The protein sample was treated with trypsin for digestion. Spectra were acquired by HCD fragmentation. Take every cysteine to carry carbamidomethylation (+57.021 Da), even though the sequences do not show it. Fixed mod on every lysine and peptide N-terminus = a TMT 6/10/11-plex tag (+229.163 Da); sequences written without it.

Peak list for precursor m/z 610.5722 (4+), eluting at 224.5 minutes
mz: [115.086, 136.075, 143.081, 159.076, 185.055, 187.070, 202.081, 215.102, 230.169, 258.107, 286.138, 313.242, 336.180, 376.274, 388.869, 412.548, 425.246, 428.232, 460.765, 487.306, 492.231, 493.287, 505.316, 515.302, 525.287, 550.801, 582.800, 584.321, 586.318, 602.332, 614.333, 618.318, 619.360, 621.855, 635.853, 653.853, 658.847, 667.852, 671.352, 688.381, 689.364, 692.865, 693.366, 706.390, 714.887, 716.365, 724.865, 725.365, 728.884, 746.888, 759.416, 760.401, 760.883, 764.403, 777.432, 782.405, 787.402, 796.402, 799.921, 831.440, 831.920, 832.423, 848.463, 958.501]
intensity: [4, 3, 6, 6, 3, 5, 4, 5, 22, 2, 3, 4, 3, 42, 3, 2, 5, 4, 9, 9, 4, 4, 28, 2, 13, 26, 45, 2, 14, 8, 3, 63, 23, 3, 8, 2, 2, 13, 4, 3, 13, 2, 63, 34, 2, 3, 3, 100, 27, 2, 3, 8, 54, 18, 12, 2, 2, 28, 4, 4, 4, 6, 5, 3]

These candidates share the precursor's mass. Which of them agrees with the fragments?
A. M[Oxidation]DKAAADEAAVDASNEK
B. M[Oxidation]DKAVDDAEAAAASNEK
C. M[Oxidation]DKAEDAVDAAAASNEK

Option: C; peptide: M[Oxidation]DKAEDAVDAAAASNEK. Ion matches (b and y): 11 for A, 13 for B and 17 for C.

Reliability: very high
Assigned peaks:
725.365: b9^2+
618.318: b7^2+
760.883: b10^2+
582.800: b6^2+
376.274: y1
706.390: y4
505.316: y2
796.402: b11^2+
619.360: y3
230.169: cleaved tag
667.852: b8^2+
525.287: b5^2+
689.364: y4-17
777.432: y5
487.306: y2-18
460.765: b4^2+
602.332: y3-17
760.401: y5-17
143.081: internal AA
159.076: internal AS
832.423: b12^2+ iso1
425.246: b3^2+
848.463: y6
215.102: internal VD
187.070: internal DA
831.920: b12^2+
202.081: internal SN
428.232: b2-64
115.086: internal AA-28
831.440: y6-17
492.231: b2
286.138: internal DAV
716.365: b9-18^2+
759.416: y5-18
688.381: y4-18
258.107: internal DAA
787.402: b11-18^2+
658.847: b8-18^2+